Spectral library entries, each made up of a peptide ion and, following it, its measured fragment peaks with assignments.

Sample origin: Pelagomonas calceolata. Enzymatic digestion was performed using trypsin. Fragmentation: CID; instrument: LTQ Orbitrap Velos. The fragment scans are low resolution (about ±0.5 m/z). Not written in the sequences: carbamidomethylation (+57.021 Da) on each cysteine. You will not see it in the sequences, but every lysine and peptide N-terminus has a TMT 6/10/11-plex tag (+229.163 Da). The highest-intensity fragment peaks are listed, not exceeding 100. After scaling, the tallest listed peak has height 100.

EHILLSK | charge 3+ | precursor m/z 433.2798
	199.24 / 4.4
	201.14 / 1.2
	227.18 / 5.2
	230.15 / 1.2
	234.80 / 1.2
	248.67 / 2.8 [b2^2]
	279.76 / 1.6
	288.72 / 3.3 [y3^2]
	291.29 / 4.9
	304.60 / 1.9
	305.30 / 53.8 [b3^2]
	306.21 / 1.4
	336.33 / 5.4 [y4-H2O^2]
	340.43 / 1.2
	345.22 / 2.3 [y4^2]
	347.92 / 20.8
	352.99 / 1.0
	361.14 / 3.0
	361.79 / 100.0 [b4^2]
	362.49 / 14.1
	376.31 / 15.2 [y1]
	377.23 / 2.9 [y1 iso1]
	401.79 / 1.9
	403.67 / 1.2
	404.42 / 8.8
	445.44 / 1.3
	452.97 / 8.4 [b6-H2O^2]
	462.11 / 10.0 [b6^2]
	463.34 / 70.3 [y2]
	464.31 / 14.3 [y2 iso1]
	465.34 / 2.5
	495.25 / 1.4
	496.30 / 45.5 [b2]
	497.27 / 10.5 [b2 iso1]
	498.26 / 1.5
	558.57 / 3.0
	575.51 / 2.3
	576.45 / 61.2 [y3]
	577.40 / 16.3 [y3 iso1]
	578.39 / 2.2
	608.43 / 1.7
	609.39 / 33.6 [b3]
	610.38 / 9.7 [b3 iso1]
	611.38 / 1.2
	671.54 / 1.0
	689.53 / 10.2 [y4]
	690.69 / 3.5 [y4 iso1]
	722.50 / 8.8 [b4]
	723.48 / 3.1 [b4 iso1]
How sure: confident

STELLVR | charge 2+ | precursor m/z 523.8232
	158.21 / 6.2
	175.01 / 26.4 [y1]
	176.20 / 4.8
	188.32 / 4.1
	211.03 / 4.6
	230.15 / 22.5
	239.26 / 6.0
	248.17 / 5.2
	257.18 / 9.7 [y2-NH3]
	272.31 / 4.6
	289.37 / 4.4
	310.07 / 4.4
	317.14 / 11.2 [b1]
	330.68 / 3.9
	370.19 / 6.3
	376.22 / 11.6
	390.38 / 5.3
	399.67 / 5.0
	418.25 / 9.1 [b2]
	421.10 / 9.1
	429.97 / 4.0
	436.20 / 4.1
	439.26 / 7.3
	442.99 / 4.3
	461.74 / 4.8
	462.67 / 4.6
	470.29 / 5.9
	472.20 / 5.6
	473.43 / 20.9
	474.42 / 4.8
	475.75 / 6.8
	479.18 / 5.7
	481.34 / 4.9
	483.38 / 4.1 [y4-NH3]
	484.34 / 5.8
	485.30 / 5.8
	486.79 / 6.4
	487.76 / 5.0
	492.21 / 5.4
	493.09 / 10.0
	496.55 / 7.5
	498.21 / 3.9
	499.64 / 5.6
	500.37 / 50.4 [y4]
	501.46 / 8.3 [y4 iso1]
	529.27 / 3.9 [b3-H2O]
	536.17 / 13.1
	537.41 / 4.6
	546.34 / 5.8
	547.43 / 100.0 [b3]
	548.46 / 15.0 [b3 iso1]
	549.29 / 5.8
	550.44 / 5.1
	558.74 / 3.9
	564.77 / 6.7
	573.36 / 3.9
	577.42 / 5.4
	590.72 / 5.1
	592.32 / 4.5
	607.43 / 7.7
	614.56 / 4.8
	615.40 / 5.8
	624.07 / 5.0
	629.44 / 6.6 [y5]
	630.33 / 5.5
	632.48 / 6.2
	635.26 / 5.5
	645.28 / 5.7
	659.39 / 5.7
	660.40 / 68.8 [b4]
	661.38 / 25.1 [b4 iso1]
	662.38 / 7.2
	677.59 / 4.7
	691.72 / 5.8
	704.91 / 8.8
	705.76 / 6.5
	706.95 / 4.1
	729.40 / 4.2
	730.45 / 13.7 [y6]
	731.38 / 6.3 [y6 iso1]
	736.45 / 5.1
	745.60 / 4.7
	772.49 / 3.9
	773.52 / 82.0 [b5]
	774.46 / 28.2 [b5 iso1]
	775.49 / 7.1
	817.51 / 15.6
	818.58 / 7.9
	844.65 / 4.0
	854.69 / 3.9
	871.56 / 3.9
	872.57 / 37.5 [b6]
	873.59 / 15.7 [b6 iso1]
	874.52 / 6.4
	888.56 / 29.2
	889.54 / 47.9
	890.55 / 36.3
	891.53 / 30.3
	892.56 / 22.7
	893.57 / 10.0
How sure: confident

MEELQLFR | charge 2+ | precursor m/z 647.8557
	189.99 / 5.6
	230.09 / 35.1
	231.03 / 5.0
	305.13 / 17.5 [y2-NH3]
	322.10 / 5.6 [y2]
	333.19 / 12.1 [a1]
	361.13 / 19.4 [b1]
	376.21 / 12.6
	418.24 / 10.1 [y3-NH3]
	433.33 / 5.6
	435.31 / 9.1 [y3]
	442.26 / 9.3
	462.32 / 12.6 [a2]
	463.31 / 5.5
	478.35 / 5.4
	482.42 / 5.0
	489.34 / 6.3
	490.25 / 41.5 [b2]
	491.47 / 14.0
	504.31 / 4.8
	521.07 / 5.0
	527.34 / 7.2
	528.28 / 6.3
	529.35 / 5.3
	534.44 / 6.6
	543.26 / 7.3
	546.28 / 6.1 [y4-NH3]
	563.37 / 10.7 [y4]
	569.58 / 7.0
	573.35 / 16.0
	574.31 / 6.3
	576.35 / 5.1
	583.25 / 5.6
	586.45 / 5.5
	590.58 / 7.1
	591.33 / 23.6 [a3]
	592.55 / 12.5
	595.52 / 4.8
	597.53 / 7.8
	598.43 / 5.3
	599.55 / 5.4
	601.42 / 6.0 [b3-H2O]
	603.27 / 4.9
	604.54 / 5.7
	609.14 / 7.5
	611.15 / 14.7
	615.23 / 8.0
	617.16 / 12.0
	618.19 / 9.9
	619.29 / 100.0 [b3]
	620.32 / 30.3 [b3 iso1]
	621.35 / 9.3
	673.86 / 6.8
	674.50 / 8.1
	676.46 / 63.9 [y5]
	677.45 / 25.9 [y5 iso1]
	688.46 / 5.3
	690.45 / 5.5
	704.51 / 6.5
	714.38 / 4.9 [b4-H2O]
	732.34 / 36.4 [b4]
	733.36 / 16.5 [b4 iso1]
	749.41 / 7.9
	754.15 / 5.0
	755.01 / 7.9
	758.33 / 5.7
	759.45 / 5.2
	779.43 / 5.4
	782.06 / 7.0
	782.97 / 5.2
	805.49 / 37.7 [y6]
	806.46 / 16.3 [y6 iso1]
	807.48 / 5.9
	810.70 / 5.4
	832.48 / 10.3 [a5]
	858.58 / 5.9
	859.43 / 10.7
	860.49 / 87.8 [b5]
	861.47 / 38.4 [b5 iso1]
	862.45 / 9.0
	893.35 / 5.5
	926.52 / 5.8
	934.54 / 27.4 [y7]
	935.55 / 15.5 [y7 iso1]
	956.59 / 5.1 [b6-NH3]
	973.55 / 59.2 [b6]
	974.51 / 25.8 [b6 iso1]
	975.54 / 7.3
	1065.56 / 16.3
	1066.54 / 12.3
	1119.55 / 11.0
	1120.56 / 31.6 [b7]
	1121.58 / 16.4 [b7 iso1]
	1122.62 / 10.9
	1136.60 / 31.4
	1137.59 / 83.6
	1138.57 / 49.6
	1139.59 / 32.0
	1140.62 / 38.0
	1141.61 / 14.8
How sure: confident

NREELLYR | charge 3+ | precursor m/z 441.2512
	136.13 / 8.7 [immonium Y]
	158.18 / 7.5
	175.09 / 25.8 [y1]
	230.10 / 18.3
	248.11 / 12.5
	250.68 / 10.5
	259.54 / 5.4
	278.03 / 6.4
	286.94 / 5.6
	298.22 / 6.1
	301.41 / 14.5
	315.28 / 15.3 [b3^2]
	316.34 / 8.6
	321.07 / 6.5
	338.36 / 19.6 [y2]
	344.05 / 11.0
	359.36 / 6.0
	361.29 / 8.1
	366.09 / 23.1
	370.30 / 6.1
	376.39 / 14.9
	377.42 / 8.2
	379.72 / 62.5 [b4^2]
	380.75 / 17.1
	383.67 / 9.0
	384.33 / 8.4
	388.42 / 8.9
	389.51 / 7.7
	390.48 / 7.6
	393.75 / 14.2
	395.92 / 5.7
	397.45 / 6.4
	398.45 / 5.5
	401.58 / 5.5
	402.56 / 8.6
	403.97 / 6.1
	405.51 / 9.9
	410.15 / 10.1
	411.46 / 7.1
	412.54 / 12.2
	414.29 / 7.1
	415.64 / 7.0
	450.84 / 5.6
	451.49 / 26.1 [y3]
	452.45 / 7.9 [y3 iso1]
	459.34 / 6.4
	461.06 / 5.8
	466.36 / 8.5
	473.54 / 6.4
	478.83 / 20.9
	479.56 / 6.2
	481.62 / 7.2
	482.52 / 12.0
	483.34 / 13.6
	484.19 / 8.0
	492.78 / 45.8 [b6^2]
	493.66 / 18.5
	499.47 / 6.5
	501.05 / 12.5
	505.43 / 13.4
	506.15 / 5.6
	508.54 / 6.8
	509.82 / 7.3
	531.21 / 12.7
	531.91 / 21.3
	534.67 / 6.3
	536.85 / 14.8
	538.30 / 10.9
	539.02 / 9.9
	539.89 / 7.8
	545.61 / 11.7
	546.34 / 10.9
	547.21 / 11.9
	558.50 / 5.8
	560.49 / 27.9
	564.44 / 46.9 [y4]
	565.53 / 19.2 [y4 iso1]
	566.83 / 6.2
	573.26 / 8.6
	573.93 / 9.8
	574.58 / 49.9 [b7^2]
	575.55 / 19.0
	577.55 / 5.9
	581.22 / 12.6
	582.29 / 100.0
	583.19 / 87.7
	584.14 / 74.2
	584.91 / 13.2
	585.56 / 10.5
	587.31 / 6.9
	597.54 / 10.2
	599.34 / 11.2
	608.25 / 5.9
	612.31 / 16.0
	614.22 / 10.5
	693.42 / 11.6 [y5]
	723.41 / 5.6
	741.61 / 7.9
	822.64 / 7.6 [y6]
	854.61 / 6.9
How sure: confident

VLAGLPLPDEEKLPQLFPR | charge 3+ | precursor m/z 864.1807
	301.27 / 5.5 [a1]
	329.26 / 9.7 [b1]
	376.34 / 19.6
	377.33 / 3.6
	415.29 / 3.3
	442.41 / 11.8 [b2]
	463.38 / 30.3
	464.36 / 6.6
	493.47 / 3.8
	513.40 / 10.7 [b3]
	514.40 / 4.5
	549.98 / 5.7
	570.47 / 23.0 [b4]
	571.47 / 7.3 [b4 iso1]
	573.46 / 4.2
	574.37 / 4.1
	591.46 / 13.7
	592.45 / 5.2
	597.30 / 10.7
	598.91 / 15.8
	599.68 / 22.9
	614.72 / 15.0 [y8^2]
	643.44 / 4.2 [y5-NH3]
	655.59 / 8.8 [a5]
	656.74 / 7.1
	660.50 / 14.1 [y5]
	661.47 / 8.1 [y5 iso1]
	678.57 / 22.7
	679.48 / 18.9
	680.51 / 3.9
	683.57 / 38.7 [b5]
	684.57 / 13.4 [b5 iso1]
	686.06 / 3.3
	713.30 / 8.6
	714.51 / 4.1
	731.56 / 4.3
	732.55 / 3.8
	735.07 / 11.5
	742.80 / 3.5
	743.82 / 79.3 [y10^2]
	744.91 / 10.3
	749.54 / 11.3
	750.50 / 7.8
	757.57 / 22.5 [y6]
	758.61 / 8.7 [y6 iso1]
	770.92 / 5.1
	773.58 / 18.5
	774.58 / 13.3
	792.61 / 3.3
	798.04 / 3.5
	801.47 / 5.3
	806.06 / 9.0
	806.84 / 21.4
	827.98 / 3.4
	828.64 / 3.4
	829.51 / 3.3
	830.59 / 13.0
	831.53 / 5.3
	832.67 / 3.8
	887.63 / 8.3
	888.60 / 6.1
	893.73 / 10.6 [b7]
	894.82 / 3.8 [b7 iso1]
	906.58 / 3.2
	917.97 / 14.1 [b13^2]
	946.96 / 4.5
	955.54 / 100.0
	977.67 / 3.5
	978.75 / 3.9
	990.44 / 4.7
	999.74 / 14.6
	1011.74 / 4.7
	1030.70 / 6.2
	1040.19 / 24.5
	1055.20 / 3.4
	1063.73 / 3.5
	1066.68 / 3.7
	1067.75 / 3.7
	1075.52 / 16.0 [y17^2]
	1076.55 / 4.9
	1086.94 / 6.3 [b16^2]
	1097.79 / 8.1
	1098.79 / 7.7
	1100.15 / 4.0
	1105.79 / 10.1 [b9]
	1107.10 / 51.5
	1108.09 / 45.9
	1132.28 / 38.7
	1161.34 / 3.2
	1181.61 / 7.7
	1196.84 / 17.0
	1197.81 / 19.7
	1198.84 / 7.4
	1209.10 / 5.3 [b18^2]
	1216.71 / 3.5
	1218.30 / 45.3
	1312.88 / 5.2
	1398.10 / 4.2
	1698.06 / 5.1 [y12]
	1699.06 / 4.7 [y12 iso1]
How sure: confident

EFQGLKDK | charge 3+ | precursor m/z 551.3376
	230.14 / 10.0
	248.25 / 1.4
	331.40 / 1.5
	359.15 / 5.2 [b1]
	375.16 / 1.1
	376.26 / 13.9 [y1]
	377.42 / 2.8 [y1 iso1]
	425.11 / 3.3 [y3^2]
	430.01 / 1.2
	468.60 / 1.3
	481.67 / 3.4 [y4^2]
	489.30 / 1.8
	491.27 / 3.6 [y2]
	492.31 / 1.2 [y2 iso1]
	493.42 / 1.0
	494.77 / 1.9
	499.13 / 1.3
	504.95 / 1.4
	506.39 / 1.4
	507.49 / 2.3
	509.85 / 3.8 [y5^2]
	510.53 / 1.9
	511.36 / 1.5
	515.29 / 1.3
	516.55 / 1.9
	517.81 / 1.8
	518.73 / 1.8
	523.33 / 1.1
	565.19 / 1.8
	568.41 / 2.1
	573.97 / 3.1 [y6^2]
	581.00 / 1.2
	581.63 / 5.5 [b6^2]
	589.10 / 1.0
	590.20 / 1.7
	596.55 / 1.2
	602.58 / 1.0
	604.04 / 2.1
	630.34 / 2.8
	634.35 / 4.1 [b3]
	635.33 / 1.7 [b3 iso1]
	639.27 / 25.0 [b7^2]
	646.11 / 1.2
	646.85 / 1.1
	648.07 / 21.4
	654.44 / 1.1
	669.51 / 1.1
	672.25 / 1.1
	676.67 / 1.2
	680.94 / 1.8
	681.82 / 1.2
	682.79 / 1.0
	686.81 / 1.5
	689.28 / 1.2
	691.49 / 1.7
	692.40 / 1.2
	701.55 / 1.2
	702.99 / 1.8
	703.78 / 1.3
	711.41 / 1.7
	712.36 / 12.1
	716.97 / 1.1
	727.05 / 1.5
	731.68 / 1.6
	739.24 / 10.8
	740.15 / 1.7
	740.83 / 3.5
	746.35 / 1.3
	747.43 / 20.1
	748.74 / 100.0
	762.76 / 1.5
	780.39 / 1.1
	804.52 / 1.3
	1119.68 / 2.4
	1336.08 / 1.0
	1337.79 / 1.7
	1338.92 / 1.8
How sure: confident